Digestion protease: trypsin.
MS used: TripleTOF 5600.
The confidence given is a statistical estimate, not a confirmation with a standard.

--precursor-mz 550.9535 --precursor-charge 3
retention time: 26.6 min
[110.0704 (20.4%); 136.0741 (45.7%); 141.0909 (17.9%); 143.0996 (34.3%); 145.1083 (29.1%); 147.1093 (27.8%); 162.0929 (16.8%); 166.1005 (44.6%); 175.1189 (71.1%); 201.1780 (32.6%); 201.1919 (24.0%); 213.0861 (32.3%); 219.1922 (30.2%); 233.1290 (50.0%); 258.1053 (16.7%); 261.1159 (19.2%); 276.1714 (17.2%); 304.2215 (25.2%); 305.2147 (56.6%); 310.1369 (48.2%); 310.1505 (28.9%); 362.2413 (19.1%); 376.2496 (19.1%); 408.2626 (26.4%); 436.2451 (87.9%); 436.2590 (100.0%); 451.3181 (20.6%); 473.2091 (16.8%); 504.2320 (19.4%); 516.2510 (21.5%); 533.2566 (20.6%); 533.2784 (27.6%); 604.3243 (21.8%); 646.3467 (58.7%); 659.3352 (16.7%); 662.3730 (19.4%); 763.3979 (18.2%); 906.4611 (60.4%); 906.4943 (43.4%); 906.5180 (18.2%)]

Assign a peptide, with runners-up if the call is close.
[+304.2054]-MPPDPYLQETR
P(correct): 0.99

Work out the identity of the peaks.
- 436.26: b1+
- 175.12: y1+
- 906.46: y7+
- 646.35: y5+
- 305.21: intact tag
- 136.07: immonium Y
- 533.28: y4+
- 408.26: a1+
- 516.25: y4-NH3+
- 276.17: y2+
- 473.21: PDPY internal

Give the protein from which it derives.
Proline rich transmembrane protein 1 (PRRT1, A0ABI8A6D5), residues 107 to 117.

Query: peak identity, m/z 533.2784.
The signal at m/z 533.2784 corresponds to y4+, namely the last 4 residues (QETR), charge 1+.